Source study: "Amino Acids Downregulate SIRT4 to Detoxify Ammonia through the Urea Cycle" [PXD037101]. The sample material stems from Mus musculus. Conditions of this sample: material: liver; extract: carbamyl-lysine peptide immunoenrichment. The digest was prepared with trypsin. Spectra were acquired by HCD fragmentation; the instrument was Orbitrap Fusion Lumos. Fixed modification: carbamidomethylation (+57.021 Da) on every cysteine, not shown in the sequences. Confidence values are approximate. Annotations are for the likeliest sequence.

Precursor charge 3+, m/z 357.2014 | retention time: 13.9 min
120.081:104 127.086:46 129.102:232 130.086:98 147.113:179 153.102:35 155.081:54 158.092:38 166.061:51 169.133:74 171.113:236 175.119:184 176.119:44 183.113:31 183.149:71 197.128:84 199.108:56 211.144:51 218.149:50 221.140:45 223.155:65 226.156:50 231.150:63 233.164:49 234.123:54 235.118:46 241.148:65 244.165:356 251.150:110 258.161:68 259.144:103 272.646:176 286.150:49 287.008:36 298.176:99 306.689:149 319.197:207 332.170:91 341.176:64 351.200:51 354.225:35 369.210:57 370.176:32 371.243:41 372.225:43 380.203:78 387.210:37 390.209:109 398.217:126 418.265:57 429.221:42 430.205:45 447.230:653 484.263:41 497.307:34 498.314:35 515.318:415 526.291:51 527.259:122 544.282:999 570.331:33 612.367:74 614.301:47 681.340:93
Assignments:
| m/z | ion |
|---|---|
| 175.119 | y1 |
| 390.209 | y3 |
| 447.230 | y4 |
| 544.282 | y5 |
| 272.646 | y5 2+ |
| 681.340 | y6 |
| 341.176 | y6 2+ |
| 158.092 | y1-NH3 |
| 286.150 | y2-NH3 |
| 429.221 | y4-H2O |
| 430.205 | y4-NH3 |
| 527.259 | y5-NH3 |
| 332.170 | y6-H2O 2+ |
| 258.161 | b2-H2O |
| 259.144 | b2-NH3 |
| 371.243 | b3-H2O |
| 372.225 | b3-NH3 |
| 351.200 | prec-H2O 3+ |
| 127.086 | int PG-CO |
| 155.081 | int PG |
| 223.155 | int LH-CO |
| 235.118 | int HP |
| 251.150 | int LH |
| 398.217 | int FLH |
| 120.081 | imm(F) |
Peptide call: KFLHPGSQR, confident
Modifications: none
Calculated mass: 1068.5829 Da
Mass error: -0.5 ppm
Share of listed intensity explained: 50%
Bonds covered: 5 of 8
Another precursor seems to contribute: TPPVTAK (2+), giving y1 147.113, b2 199.108, y2 218.149, y3 319.197, y4 418.265, y5 515.318, y6 612.367